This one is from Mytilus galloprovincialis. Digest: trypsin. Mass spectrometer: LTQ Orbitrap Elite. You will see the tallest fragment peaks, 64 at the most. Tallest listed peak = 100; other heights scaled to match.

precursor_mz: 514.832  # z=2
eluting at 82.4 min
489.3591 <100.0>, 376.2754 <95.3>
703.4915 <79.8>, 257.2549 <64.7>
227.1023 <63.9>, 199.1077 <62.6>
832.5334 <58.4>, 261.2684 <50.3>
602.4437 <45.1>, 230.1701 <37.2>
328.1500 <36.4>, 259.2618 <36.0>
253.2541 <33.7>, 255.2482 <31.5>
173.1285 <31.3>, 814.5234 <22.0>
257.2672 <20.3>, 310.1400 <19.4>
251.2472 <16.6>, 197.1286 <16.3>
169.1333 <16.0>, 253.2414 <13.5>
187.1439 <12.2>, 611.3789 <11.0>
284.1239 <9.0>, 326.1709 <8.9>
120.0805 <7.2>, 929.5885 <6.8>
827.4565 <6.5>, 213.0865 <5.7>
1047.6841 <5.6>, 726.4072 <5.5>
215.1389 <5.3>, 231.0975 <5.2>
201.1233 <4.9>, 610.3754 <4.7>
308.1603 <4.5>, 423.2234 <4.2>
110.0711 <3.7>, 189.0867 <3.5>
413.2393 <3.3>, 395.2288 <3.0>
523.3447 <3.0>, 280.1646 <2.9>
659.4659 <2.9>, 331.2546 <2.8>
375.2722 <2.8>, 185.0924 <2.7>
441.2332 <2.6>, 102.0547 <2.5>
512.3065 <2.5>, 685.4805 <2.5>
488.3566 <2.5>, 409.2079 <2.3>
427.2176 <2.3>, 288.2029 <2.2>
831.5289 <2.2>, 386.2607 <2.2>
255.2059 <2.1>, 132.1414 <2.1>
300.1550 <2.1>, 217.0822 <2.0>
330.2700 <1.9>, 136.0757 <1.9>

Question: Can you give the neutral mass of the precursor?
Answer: 1027.649 Da, where the mass equals 2 times (m/z − 1.00728).

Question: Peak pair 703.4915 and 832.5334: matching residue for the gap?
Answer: gap=129.0419; residue=glutamate (E); residue mass=129.0426

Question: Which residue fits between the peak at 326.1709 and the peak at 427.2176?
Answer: Delta = 101.0467; match: threonine (T) (residue mass 101.0477).

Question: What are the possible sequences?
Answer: VPETLLK[TMT6plex]
Estimated confidence: 0.99

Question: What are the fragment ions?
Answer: 376.2754 y1; 489.3591 y2; 602.4437 y3; 703.4915 y4; 832.5334 y5; 929.5885 y6; 197.1286 b2; 326.1709 b3; 427.2176 b4; 685.4805 y4-H2O; 814.5234 y5-H2O; 308.1603 b3-H2O; 409.2079 b4-H2O; 169.1333 a2; 187.1439 internal TL-CO; 199.1077 internal PE-CO; 213.0865 internal ET-H2O; 215.1389 internal TL; 227.1023 internal PE; 231.0975 internal ET; 310.1400 internal PET-H2O; 328.1500 internal PET; 441.2332 internal PETL; 102.0547 E immonium; 230.1701 cleaved tag

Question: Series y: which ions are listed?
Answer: y1, y2, y3, y4, y5 and y6.

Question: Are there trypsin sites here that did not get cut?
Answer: None.